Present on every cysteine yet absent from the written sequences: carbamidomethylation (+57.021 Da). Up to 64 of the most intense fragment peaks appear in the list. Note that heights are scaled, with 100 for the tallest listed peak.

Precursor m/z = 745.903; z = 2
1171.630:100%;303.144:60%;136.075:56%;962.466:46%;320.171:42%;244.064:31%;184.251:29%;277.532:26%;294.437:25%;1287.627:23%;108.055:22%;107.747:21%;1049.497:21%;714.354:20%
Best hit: YRPVCPIVMVTR
How sure: 60%
Observed mass: 1489.791 Da
Peak labels: 1171.630 (y10), 303.144 (b2-NH3), 136.075 (immonium Y), 320.171 (b2)

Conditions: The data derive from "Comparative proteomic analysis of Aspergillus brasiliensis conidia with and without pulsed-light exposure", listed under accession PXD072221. The origin of the sample is Aspergillus brasiliensis CBS 101740. Recorded for this sample: strain: CBS 101740; material: conidia; treatment: untreated control; dose: 0 J/cm2. Cleaved with trypsin. Recorded on Q Exactive HF.